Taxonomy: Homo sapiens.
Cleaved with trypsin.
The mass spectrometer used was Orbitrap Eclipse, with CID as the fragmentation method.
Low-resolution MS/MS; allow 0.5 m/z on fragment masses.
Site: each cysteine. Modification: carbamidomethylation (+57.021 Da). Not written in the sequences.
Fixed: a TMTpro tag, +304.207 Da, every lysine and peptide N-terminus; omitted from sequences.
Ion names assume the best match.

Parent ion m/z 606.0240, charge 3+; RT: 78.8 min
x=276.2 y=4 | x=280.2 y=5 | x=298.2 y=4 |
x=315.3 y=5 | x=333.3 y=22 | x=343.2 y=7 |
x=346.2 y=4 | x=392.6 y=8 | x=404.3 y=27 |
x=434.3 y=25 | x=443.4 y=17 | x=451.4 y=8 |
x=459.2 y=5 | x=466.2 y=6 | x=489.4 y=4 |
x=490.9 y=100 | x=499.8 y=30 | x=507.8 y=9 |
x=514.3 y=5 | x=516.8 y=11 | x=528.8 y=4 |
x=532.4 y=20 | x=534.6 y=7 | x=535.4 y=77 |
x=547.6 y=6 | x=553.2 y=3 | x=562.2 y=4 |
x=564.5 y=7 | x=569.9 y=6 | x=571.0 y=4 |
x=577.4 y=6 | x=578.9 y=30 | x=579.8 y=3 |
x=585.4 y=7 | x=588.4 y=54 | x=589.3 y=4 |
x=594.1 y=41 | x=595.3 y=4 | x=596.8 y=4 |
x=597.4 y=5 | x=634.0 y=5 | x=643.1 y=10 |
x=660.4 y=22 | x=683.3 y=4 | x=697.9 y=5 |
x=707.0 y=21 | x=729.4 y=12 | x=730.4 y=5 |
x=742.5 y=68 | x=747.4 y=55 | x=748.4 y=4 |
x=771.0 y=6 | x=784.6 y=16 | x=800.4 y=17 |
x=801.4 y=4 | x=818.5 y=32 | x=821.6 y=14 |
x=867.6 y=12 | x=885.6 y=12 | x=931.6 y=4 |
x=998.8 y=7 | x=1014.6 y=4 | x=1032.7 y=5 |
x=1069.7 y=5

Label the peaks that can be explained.
276.2 → y2 +TR
333.3 → y3 +G
404.3 → y4 +A
532.4 → y5 +Q
660.4 → y6 +Q
747.4 → y7 +S
818.5 → y8 +A
931.6 → y9 +L
466.2 → y9++
1032.7 → y10 +T
516.8 → y10++
489.4 → b2 +LA
588.4 → b3 +V
784.6 → b5 +PV
885.6 → b6 +T
443.4 → b6++
998.8 → b7 +L
499.8 → b7++
1069.7 → b8 +A
535.4 → b8++
578.9 → b9++ +S
643.1 → b10++ +Q
707.0 → b11++ +Q
742.5 → b12++ +A
771.0 → b13++ +G
821.6 → b14++ +T
315.3 → y3-H2O
514.3 → y5-H2O
729.4 → y7-H2O
1014.6 → y10-H2O
867.6 → b6-H2O
490.9 → b7-H2O++
569.9 → b9-H2O++
634.0 → b10-H2O++
589.3 → b3 isotope
748.4 → y7 isotope

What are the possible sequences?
{"LAVPVTLASQQAGTR": 0.99}

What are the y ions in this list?
y2, y3, y4, y5, y6, y7, y8, y9 and y10.

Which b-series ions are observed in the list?
b2, b3, b5, b6, b7, b8, b9, b10, b11, b12, b13 and b14.

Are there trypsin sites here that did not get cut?
No missed sites.